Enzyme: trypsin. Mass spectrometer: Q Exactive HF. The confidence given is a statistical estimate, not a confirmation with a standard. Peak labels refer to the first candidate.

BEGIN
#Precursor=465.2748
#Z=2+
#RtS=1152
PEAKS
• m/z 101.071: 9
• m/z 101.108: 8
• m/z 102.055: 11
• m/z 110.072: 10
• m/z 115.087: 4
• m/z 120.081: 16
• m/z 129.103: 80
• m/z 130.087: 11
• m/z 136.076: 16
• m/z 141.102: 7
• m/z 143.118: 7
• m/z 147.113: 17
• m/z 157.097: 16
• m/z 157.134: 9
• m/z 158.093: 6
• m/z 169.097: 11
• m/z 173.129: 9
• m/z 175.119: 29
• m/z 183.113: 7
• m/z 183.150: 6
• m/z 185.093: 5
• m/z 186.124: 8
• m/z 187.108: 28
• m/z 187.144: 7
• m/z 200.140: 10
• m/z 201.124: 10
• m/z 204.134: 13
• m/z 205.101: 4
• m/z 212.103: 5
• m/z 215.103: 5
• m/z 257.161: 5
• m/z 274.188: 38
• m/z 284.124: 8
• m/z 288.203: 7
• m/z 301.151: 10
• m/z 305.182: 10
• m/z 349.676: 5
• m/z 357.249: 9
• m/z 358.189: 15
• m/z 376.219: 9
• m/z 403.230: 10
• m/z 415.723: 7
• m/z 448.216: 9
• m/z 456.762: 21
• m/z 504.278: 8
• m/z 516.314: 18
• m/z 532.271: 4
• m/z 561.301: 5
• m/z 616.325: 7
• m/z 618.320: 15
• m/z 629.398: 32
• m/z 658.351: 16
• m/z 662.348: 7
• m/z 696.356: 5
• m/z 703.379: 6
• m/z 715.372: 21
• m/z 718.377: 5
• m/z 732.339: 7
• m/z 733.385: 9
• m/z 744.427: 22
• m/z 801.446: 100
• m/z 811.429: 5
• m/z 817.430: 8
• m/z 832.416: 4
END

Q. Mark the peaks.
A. 175.119 y1+, 274.188 y2+, 403.230 y3+, 516.314 y4+, 629.398 y5+, 744.427 y6+, 801.446 y7+, 186.124 b2+, 301.151 b3+, 158.093 y1-NH3+, 257.161 y2-NH3+, 169.097 b2-NH3+, 284.124 b3-NH3+, 101.108 a1+, 456.762 prec-NH3++, 102.055 imm E

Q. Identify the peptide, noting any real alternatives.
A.
#1 KGDLIEVR	very high

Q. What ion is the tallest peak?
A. What appears at m/z 801.446 is y7+, namely the last 7 residues (GDLIEVR), charge 1+.

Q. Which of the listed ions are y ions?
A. y1, y2, y3, y4, y5, y6 and y7.